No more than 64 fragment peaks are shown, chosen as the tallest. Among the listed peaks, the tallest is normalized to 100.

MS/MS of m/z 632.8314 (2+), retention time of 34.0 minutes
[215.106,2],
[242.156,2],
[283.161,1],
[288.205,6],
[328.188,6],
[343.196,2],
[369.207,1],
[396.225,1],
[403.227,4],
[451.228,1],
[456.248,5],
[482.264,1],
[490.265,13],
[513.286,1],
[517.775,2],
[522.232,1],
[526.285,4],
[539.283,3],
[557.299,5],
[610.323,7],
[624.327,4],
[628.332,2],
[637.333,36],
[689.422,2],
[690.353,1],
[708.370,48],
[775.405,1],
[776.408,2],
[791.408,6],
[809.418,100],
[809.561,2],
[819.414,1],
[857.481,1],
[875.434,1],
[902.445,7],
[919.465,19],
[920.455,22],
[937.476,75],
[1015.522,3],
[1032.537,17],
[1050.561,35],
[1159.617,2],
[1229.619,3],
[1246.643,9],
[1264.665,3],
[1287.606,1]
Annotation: 288.205 y2, 403.227 y3, 490.265 y4, 637.333 y5, 708.370 y6, 809.418 y7, 937.476 y8, 1050.561 y9, 215.106 b2, 328.188 b3, 456.248 b4, 557.299 b5, 628.332 b6, 775.405 b7, 690.353 y6-H2O, 791.408 y7-H2O, 919.465 y8-H2O, 920.455 y8-NH3, 539.283 b5-H2O, 610.323 b6-H2O, 624.327 parent-NH3^2, 1264.665 parent, 343.196 IQT internal
Candidate: DVIQTAFSDLR
Est. probability: 0.99
Alternative assignments: none in contention
PTMs: none
Formula: C55H89N15O19
Monoisotopic mass: 1263.6459 Da
Matched intensity: 86%
Observed mass: 1263.648 Da
Order not fixed by the main ion series: D1-V2, L10-R11

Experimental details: Origin (species): Phytophthora nicotianae. Sample conditions: material: zoospore flagella membrane fraction; time: zoospore stage; medium: V8 liquid medium, then 2% water agar for 7 days, zoospores released in water; extract: membrane-enriched (Mem-PER), SDS-PAGE gel band in-gel tryptic digest. Digestion was done with trypsin. The experiment used timsTOF Pro as its mass spectrometer.